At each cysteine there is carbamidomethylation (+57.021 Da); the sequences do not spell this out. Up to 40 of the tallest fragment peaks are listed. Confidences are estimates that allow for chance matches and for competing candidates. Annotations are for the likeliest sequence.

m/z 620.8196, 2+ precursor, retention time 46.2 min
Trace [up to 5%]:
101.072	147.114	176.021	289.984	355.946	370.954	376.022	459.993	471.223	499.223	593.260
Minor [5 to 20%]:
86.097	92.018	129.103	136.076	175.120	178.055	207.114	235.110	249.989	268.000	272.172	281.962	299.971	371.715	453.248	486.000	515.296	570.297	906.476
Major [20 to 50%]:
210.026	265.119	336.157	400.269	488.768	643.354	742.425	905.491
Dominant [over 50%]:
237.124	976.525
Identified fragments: y1 = 175.120, y2 = 272.172, y3 = 400.269, y4 = 515.296, y5 = 643.354, y6 = 742.425, y6²⁺ = 371.715, y7 = 905.491, y7²⁺ = 453.248, y8 = 976.525, y8²⁺ = 488.768, y9²⁺ = 570.297, b2 = 265.119, b3 = 336.157, b4 = 499.223, a2 = 237.124, a4 = 471.223, int YA-CO = 207.114, int YA = 235.110, Imm-Q = 101.072, Imm-Y = 136.076
Top candidate: TYAYVQDKPR
Confidence: 0.99
Molecular formula: C56H85N15O17 | Monoisotopic mass: 1239.6248 Da | Explained intensity: 76% | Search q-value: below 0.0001

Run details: Digestion of the proteins employed trypsin. Instrument | Q Exactive.